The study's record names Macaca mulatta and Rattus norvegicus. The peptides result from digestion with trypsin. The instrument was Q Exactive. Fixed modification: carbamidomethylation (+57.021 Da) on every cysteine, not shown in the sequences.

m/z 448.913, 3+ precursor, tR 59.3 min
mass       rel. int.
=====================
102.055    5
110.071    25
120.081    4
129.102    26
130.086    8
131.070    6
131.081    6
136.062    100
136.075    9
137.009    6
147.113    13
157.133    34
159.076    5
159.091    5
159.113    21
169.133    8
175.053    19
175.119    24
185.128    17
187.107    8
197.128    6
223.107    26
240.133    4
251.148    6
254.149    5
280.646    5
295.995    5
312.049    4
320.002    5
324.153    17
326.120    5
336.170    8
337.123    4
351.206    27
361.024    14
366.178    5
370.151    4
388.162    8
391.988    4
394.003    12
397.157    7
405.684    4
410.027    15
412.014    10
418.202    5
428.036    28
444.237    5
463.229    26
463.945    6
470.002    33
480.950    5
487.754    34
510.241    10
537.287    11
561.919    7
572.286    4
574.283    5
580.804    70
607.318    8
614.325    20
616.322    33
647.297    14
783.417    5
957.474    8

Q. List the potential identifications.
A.
1) LASVSADAEVARR, 0.99

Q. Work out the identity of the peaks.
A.
* 102.055 = Imm-E
* 157.133 = a2
* 175.119 = y1
* 185.128 = b2
* 254.149 = b3-18
* 351.206 = y6^2
* 444.237 = y8^2
* 487.754 = y9^2
* 537.287 = y10^2
* 572.286 = y11-17^2
* 580.804 = y11^2
* 607.318 = y12-18^2
* 616.322 = y12^2
* 957.474 = y9-17

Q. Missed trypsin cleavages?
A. 1 found, after R12.

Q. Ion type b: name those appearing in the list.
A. b2.

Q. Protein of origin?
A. Microtubule-associated protein 2 (Map2, P15146, Rattus norvegicus), residues 823 to 835 (shared; other genes: 2).